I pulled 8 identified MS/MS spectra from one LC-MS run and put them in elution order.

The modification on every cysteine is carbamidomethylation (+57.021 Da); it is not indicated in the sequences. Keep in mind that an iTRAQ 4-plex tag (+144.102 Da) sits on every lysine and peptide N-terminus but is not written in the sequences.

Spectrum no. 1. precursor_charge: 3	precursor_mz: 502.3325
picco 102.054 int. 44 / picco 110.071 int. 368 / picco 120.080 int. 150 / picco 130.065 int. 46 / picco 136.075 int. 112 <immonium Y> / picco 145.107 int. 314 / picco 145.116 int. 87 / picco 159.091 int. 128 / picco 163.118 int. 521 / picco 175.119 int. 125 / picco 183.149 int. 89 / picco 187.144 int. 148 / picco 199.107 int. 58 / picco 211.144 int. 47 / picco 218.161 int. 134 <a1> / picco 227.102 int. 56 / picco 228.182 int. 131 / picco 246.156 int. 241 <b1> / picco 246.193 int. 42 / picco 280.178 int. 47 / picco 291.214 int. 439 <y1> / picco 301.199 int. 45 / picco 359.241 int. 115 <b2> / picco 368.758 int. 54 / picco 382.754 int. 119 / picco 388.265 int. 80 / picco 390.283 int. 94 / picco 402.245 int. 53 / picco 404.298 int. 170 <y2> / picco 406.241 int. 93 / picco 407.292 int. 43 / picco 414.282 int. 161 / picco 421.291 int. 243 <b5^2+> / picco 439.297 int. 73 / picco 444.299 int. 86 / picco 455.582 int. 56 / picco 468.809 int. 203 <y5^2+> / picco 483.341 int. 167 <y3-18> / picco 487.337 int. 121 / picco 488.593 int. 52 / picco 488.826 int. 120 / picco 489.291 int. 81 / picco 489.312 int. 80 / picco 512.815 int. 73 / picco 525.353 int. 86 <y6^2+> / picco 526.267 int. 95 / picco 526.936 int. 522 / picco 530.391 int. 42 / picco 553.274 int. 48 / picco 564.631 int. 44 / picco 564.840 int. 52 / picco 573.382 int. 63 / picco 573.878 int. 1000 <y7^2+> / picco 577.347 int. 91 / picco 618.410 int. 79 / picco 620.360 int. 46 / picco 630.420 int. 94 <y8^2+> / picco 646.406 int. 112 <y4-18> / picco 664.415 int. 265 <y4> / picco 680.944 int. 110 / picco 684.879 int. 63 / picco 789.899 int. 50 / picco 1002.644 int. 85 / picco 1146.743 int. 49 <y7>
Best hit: TIPIKYPLK (confident)
Formula: C65[13C]9H125N14[15N]3O15
Calculated monoisotopic mass: 1503.9754 Da
Share of listed intensity explained: 39%
Protein match: Isoleucine--tRNA ligase, cytoplasmic (IARS1, P41252)
Position in protein: 840-848

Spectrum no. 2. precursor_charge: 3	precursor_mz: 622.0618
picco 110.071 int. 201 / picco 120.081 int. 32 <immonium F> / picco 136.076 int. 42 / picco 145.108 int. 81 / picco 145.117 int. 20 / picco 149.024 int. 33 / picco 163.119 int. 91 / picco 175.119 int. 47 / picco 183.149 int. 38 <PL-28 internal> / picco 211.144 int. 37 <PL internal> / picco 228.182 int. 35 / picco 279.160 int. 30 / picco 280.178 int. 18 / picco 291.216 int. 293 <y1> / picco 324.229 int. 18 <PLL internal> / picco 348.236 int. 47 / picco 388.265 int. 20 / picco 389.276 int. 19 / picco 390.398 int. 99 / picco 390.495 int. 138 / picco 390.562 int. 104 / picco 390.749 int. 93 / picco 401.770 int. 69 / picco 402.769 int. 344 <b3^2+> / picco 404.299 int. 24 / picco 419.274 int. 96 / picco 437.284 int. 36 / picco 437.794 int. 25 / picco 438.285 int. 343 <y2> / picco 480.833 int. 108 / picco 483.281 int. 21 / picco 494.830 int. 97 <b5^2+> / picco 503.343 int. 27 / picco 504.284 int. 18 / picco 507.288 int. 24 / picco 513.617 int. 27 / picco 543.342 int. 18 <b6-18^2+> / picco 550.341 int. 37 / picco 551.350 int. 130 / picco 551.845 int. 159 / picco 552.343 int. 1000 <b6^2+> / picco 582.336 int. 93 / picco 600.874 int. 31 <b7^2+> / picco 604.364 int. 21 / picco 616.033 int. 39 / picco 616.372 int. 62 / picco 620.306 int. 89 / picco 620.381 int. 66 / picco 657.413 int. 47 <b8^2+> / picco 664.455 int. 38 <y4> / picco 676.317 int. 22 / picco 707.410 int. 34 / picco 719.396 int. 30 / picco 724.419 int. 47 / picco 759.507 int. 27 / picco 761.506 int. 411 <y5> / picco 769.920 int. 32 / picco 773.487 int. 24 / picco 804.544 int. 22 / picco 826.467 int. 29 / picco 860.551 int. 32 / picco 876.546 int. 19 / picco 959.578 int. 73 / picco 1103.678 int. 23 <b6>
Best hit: KKDAIDPLLFK (confident)
Formula: C77[13C]12H150N18[15N]4O20
Calculated monoisotopic mass: 1863.1681 Da
Share of listed intensity explained: 51%
Protein match: Bromodomain adjacent to zinc finger domain protein 1A (BAZ1A, Q9NRL2)
Position in protein: 181-191

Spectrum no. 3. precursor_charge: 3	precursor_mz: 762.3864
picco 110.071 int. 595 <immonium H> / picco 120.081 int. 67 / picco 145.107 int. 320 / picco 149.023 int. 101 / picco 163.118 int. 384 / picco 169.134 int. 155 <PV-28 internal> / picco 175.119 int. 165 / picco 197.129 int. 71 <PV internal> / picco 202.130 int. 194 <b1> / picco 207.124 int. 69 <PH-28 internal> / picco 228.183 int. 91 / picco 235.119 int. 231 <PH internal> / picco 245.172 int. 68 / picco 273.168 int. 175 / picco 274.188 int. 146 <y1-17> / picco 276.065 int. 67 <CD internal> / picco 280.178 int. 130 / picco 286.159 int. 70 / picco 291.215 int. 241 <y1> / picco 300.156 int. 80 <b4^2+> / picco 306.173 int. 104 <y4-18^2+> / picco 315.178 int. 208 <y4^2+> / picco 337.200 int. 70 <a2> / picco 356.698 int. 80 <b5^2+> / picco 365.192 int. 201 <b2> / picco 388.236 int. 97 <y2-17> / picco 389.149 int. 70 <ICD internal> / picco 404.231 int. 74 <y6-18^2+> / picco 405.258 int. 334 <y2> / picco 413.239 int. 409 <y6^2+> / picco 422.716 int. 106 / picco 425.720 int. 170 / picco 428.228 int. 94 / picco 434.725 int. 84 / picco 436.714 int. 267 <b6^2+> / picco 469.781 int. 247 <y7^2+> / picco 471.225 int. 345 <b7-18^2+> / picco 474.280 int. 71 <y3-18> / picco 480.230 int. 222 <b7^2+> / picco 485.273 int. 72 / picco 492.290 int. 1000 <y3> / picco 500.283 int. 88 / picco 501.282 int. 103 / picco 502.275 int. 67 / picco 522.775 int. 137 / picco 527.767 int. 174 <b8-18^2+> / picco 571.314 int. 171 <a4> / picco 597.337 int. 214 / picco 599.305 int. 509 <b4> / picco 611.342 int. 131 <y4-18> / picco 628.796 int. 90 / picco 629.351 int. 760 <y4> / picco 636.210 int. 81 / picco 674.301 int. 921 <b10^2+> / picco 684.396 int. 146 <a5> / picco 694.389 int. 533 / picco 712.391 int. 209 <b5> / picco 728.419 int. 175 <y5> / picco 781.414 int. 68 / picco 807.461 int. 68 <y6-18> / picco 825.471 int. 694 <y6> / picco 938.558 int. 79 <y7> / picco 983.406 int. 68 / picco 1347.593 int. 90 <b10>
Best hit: GYPHLCSICDLPVHSNK (confident)
Formula: C94[13C]6H157N27[15N]2O28S2
Calculated monoisotopic mass: 2284.1336 Da
Share of listed intensity explained: 73%
Protein match: Matrin-3 (MATR3, P43243)
Position in protein: 288-304

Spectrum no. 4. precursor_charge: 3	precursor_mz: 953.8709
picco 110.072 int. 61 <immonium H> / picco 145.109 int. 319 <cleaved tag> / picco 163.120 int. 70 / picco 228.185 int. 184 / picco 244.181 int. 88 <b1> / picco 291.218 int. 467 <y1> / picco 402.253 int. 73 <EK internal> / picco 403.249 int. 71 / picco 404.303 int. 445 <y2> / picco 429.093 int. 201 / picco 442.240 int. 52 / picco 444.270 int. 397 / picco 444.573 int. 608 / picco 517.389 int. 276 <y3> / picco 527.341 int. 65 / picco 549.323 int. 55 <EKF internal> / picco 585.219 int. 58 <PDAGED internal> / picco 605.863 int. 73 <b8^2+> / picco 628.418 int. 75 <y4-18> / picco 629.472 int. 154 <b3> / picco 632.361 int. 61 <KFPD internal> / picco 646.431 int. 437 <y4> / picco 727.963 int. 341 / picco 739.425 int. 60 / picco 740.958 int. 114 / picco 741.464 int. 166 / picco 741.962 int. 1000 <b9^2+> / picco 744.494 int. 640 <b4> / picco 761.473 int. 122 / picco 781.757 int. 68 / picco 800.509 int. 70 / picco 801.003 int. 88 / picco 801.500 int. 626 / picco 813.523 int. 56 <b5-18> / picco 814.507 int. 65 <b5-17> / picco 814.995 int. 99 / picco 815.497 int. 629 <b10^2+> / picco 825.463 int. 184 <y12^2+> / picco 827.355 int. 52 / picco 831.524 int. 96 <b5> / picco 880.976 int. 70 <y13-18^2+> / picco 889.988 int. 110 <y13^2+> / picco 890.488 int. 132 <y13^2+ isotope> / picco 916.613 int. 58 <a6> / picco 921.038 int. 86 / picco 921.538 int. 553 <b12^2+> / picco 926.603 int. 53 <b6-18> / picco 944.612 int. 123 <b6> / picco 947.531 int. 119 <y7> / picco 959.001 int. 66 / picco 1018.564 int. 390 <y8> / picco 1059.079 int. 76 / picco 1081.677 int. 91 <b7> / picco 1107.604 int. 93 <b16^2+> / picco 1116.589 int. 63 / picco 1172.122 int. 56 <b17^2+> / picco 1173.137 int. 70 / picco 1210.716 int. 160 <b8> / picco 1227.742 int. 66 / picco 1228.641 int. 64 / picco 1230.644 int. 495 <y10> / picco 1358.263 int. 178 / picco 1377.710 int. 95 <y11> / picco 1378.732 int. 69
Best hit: VLKDSLHEKFPDAGEDELLK (confident)
Formula: C118[13C]12H211N29[15N]4O38
Calculated monoisotopic mass: 2858.5877 Da
Share of listed intensity explained: 65%
Protein match: Ras GTPase-activating-like protein IQGAP1 (IQGAP1, P46940)
Position in protein: 1166-1185

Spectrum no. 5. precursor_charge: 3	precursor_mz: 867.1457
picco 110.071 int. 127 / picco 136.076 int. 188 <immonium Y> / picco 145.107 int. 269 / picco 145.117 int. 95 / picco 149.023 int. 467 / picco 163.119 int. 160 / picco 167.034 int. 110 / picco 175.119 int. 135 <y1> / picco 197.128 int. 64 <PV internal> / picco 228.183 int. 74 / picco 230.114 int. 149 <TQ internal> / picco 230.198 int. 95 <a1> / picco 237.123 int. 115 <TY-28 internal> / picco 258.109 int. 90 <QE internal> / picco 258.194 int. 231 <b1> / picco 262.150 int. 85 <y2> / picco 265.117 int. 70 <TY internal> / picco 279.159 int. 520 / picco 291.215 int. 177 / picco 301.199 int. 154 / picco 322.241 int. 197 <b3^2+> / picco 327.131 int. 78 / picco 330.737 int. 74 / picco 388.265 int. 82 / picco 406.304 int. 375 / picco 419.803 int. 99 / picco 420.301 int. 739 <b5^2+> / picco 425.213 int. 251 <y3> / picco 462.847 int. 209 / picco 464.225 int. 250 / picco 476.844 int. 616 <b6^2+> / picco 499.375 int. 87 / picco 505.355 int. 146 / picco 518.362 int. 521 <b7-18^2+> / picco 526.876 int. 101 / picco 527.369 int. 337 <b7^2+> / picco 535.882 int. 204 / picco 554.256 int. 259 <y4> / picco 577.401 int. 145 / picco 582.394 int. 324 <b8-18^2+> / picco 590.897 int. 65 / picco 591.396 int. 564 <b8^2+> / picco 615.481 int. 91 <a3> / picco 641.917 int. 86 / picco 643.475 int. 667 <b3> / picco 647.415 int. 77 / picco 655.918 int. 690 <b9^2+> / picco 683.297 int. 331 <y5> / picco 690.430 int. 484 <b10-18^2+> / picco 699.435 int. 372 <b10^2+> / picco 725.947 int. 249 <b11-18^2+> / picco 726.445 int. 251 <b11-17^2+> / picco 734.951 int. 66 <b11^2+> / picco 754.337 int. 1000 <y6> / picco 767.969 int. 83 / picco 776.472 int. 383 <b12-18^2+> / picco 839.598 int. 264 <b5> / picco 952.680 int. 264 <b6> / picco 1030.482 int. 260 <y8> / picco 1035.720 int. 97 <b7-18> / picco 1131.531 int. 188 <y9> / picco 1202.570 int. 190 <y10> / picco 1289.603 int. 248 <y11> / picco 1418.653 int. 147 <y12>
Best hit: IIKPVLTQESATYIAEEYSR (confident)
Formula: C112[13C]6H191N27[15N]2O36
Calculated monoisotopic mass: 2598.4149 Da
Share of listed intensity explained: 72%
Protein match: DNA replication licensing factor MCM3 (MCM3, P25205)
Position in protein: 577-596

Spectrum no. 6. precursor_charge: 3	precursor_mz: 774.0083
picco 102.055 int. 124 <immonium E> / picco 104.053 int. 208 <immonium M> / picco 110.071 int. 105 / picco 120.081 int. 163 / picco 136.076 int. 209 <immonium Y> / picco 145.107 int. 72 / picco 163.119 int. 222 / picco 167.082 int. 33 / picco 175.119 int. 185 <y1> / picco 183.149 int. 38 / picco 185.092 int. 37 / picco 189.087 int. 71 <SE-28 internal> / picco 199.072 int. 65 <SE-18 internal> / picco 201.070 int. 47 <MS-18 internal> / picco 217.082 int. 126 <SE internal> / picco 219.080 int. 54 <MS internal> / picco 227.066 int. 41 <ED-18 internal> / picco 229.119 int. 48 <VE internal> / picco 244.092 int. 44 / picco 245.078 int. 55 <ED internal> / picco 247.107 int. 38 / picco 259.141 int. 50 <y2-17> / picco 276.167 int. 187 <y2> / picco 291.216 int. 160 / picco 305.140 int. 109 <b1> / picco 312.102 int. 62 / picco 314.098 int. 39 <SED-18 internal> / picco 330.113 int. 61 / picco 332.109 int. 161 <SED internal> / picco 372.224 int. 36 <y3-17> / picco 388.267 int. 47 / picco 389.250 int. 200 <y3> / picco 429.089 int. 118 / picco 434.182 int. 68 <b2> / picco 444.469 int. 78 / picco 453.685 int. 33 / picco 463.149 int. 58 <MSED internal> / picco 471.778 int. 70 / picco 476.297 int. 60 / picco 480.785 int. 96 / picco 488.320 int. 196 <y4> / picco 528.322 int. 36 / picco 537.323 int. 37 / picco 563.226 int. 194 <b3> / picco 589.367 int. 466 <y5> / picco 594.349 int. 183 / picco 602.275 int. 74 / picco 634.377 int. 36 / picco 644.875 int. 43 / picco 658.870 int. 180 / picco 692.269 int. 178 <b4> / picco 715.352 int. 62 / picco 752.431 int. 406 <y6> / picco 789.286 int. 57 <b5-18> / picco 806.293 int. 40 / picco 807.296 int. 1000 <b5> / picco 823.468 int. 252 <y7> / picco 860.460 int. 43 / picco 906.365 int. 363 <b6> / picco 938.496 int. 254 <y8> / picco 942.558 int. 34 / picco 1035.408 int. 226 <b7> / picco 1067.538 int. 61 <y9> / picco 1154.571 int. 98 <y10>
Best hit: CEEEDVEMSEDAYTVLTR (confident)
Formula: C92[13C]3H150N23[15N]O39S2
Calculated monoisotopic mass: 2319.0004 Da
Share of listed intensity explained: 72%
Protein match: RuvB-like 2 (RUVBL2, Q9Y230)
Position in protein: 375-392

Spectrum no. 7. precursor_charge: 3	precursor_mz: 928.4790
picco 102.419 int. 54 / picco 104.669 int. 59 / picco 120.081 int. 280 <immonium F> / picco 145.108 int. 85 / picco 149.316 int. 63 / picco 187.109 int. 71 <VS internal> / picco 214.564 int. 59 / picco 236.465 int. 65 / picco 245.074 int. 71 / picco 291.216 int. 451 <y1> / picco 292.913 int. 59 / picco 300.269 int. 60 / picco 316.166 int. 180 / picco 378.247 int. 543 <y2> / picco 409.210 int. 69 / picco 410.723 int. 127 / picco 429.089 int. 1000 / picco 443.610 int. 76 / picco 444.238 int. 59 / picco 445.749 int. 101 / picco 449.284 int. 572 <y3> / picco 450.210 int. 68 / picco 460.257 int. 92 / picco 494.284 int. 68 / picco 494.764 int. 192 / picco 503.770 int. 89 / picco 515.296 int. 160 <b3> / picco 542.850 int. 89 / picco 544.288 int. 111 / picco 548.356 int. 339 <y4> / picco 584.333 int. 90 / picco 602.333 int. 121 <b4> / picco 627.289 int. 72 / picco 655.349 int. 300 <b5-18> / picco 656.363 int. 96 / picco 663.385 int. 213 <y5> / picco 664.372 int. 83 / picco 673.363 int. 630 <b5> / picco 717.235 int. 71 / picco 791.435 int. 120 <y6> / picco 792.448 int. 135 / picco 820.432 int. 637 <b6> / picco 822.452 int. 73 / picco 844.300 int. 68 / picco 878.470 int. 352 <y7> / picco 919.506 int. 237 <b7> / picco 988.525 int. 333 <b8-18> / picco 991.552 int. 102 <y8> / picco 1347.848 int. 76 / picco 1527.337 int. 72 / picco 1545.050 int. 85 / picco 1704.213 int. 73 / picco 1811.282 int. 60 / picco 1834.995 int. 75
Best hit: EIQSAFVSVLSENDELSQDVASK (confident)
Formula: C114[13C]6H195N29[15N]2O44
Calculated monoisotopic mass: 2782.4116 Da
Share of listed intensity explained: 58%
Protein match: Proteasome adapter and scaffold protein ECM29 (ECPAS, Q5VYK3)
Position in protein: 985-1007

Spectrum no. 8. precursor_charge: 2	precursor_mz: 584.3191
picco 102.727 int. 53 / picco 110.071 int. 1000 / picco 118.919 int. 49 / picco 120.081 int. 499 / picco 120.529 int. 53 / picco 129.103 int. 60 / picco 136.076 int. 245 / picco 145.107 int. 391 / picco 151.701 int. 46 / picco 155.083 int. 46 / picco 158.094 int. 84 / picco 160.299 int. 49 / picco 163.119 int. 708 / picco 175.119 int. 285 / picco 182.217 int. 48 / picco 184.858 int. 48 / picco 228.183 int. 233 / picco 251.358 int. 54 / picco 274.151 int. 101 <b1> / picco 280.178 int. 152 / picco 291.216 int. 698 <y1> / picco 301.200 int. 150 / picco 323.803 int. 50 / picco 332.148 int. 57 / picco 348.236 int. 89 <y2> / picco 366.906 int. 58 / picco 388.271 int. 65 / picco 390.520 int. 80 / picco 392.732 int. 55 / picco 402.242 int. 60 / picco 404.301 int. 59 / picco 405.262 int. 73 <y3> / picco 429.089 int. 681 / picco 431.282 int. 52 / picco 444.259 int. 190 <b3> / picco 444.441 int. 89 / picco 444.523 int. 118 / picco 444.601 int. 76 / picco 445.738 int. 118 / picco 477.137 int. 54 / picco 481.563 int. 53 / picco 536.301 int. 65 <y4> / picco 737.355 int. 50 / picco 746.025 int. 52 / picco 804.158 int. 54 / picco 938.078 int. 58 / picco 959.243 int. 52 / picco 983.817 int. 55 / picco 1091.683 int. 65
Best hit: EAVTSMGGK (confident)
Formula: C43[13C]6H86N12[15N]2O16S
Calculated monoisotopic mass: 1166.6209 Da
Share of listed intensity explained: 16%
Protein match: E3 ubiquitin-protein ligase TRIM34 (TRIM34, Q9BYJ4)
Position in protein: 45-53

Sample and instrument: Taxon: Homo sapiens. iTRAQ 4-plex labelled peptides from HCT116 clones, SCX fractionation, reversed-phase LC-MS/MS on LTQ Orbitrap Velos with HCD (and CID) fragmentation. Experimental condition: strain: HCT116; material: cells; health: colorectal cancer; itraq mix: metastatic clone (116, 117) vs non-metastatic parent clone (114, 115). Proteins were cut into peptides with trypsin. The mass spectrometer was LTQ Orbitrap Velos.